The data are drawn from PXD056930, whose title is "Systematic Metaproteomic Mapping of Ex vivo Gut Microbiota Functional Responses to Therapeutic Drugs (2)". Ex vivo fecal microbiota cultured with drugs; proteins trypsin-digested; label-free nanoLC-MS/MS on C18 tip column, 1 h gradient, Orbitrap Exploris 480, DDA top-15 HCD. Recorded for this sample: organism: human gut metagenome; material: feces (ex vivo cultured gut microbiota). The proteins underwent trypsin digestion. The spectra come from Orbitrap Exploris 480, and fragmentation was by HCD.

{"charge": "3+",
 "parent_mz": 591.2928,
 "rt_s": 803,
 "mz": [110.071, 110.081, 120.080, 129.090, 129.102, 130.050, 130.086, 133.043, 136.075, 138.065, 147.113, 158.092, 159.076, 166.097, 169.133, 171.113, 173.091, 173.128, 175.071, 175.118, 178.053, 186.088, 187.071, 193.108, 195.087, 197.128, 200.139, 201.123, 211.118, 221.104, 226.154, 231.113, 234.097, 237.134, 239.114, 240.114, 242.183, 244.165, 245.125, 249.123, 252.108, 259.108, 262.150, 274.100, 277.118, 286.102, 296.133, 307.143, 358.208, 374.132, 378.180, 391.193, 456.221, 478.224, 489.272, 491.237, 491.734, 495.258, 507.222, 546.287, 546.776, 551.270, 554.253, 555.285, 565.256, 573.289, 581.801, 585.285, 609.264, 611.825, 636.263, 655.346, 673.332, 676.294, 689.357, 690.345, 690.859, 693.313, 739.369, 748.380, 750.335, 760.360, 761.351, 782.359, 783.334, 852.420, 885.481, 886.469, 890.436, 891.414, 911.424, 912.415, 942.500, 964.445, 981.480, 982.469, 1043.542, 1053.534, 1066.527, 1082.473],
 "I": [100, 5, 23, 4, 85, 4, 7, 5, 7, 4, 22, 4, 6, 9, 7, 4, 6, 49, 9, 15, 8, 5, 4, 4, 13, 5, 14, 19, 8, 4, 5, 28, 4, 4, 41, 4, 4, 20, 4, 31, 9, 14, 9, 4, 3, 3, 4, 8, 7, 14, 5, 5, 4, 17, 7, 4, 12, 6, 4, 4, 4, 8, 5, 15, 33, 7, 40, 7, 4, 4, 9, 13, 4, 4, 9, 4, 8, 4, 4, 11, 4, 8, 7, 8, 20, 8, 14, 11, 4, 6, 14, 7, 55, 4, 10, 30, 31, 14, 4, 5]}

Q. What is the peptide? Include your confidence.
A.
  EFDASLKEGGDKHNPK: secure

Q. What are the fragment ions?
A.
imm(H) 110.071
imm(F) 120.080
y1-H2O 129.102
y1-NH3 130.086
y1 147.113
y2-H2O 226.154
y2 244.165
a2 249.123
b2-H2O 259.108
b2 277.118
y3 358.208
b3-H2O 374.132
y9^2 491.237
y4 495.258
y10-H2O^2 546.287
y10-NH3^2 546.776
y10^2 555.285
prec-H2O^3 585.285
y11^2 611.825
y12^2 655.346
y13^2 690.859
y14-H2O^2 739.369
y14^2 748.380
y8 852.420
y9-NH3 964.445
y9 981.480
Probable co-eluting peptide: DSTIHVEENGQSSESR (3+), giving y1 175.118, y2 262.150, y3 391.193, y4 478.224, b5 554.253, y5 565.256, y6 693.313, y7 750.335, b10 1082.473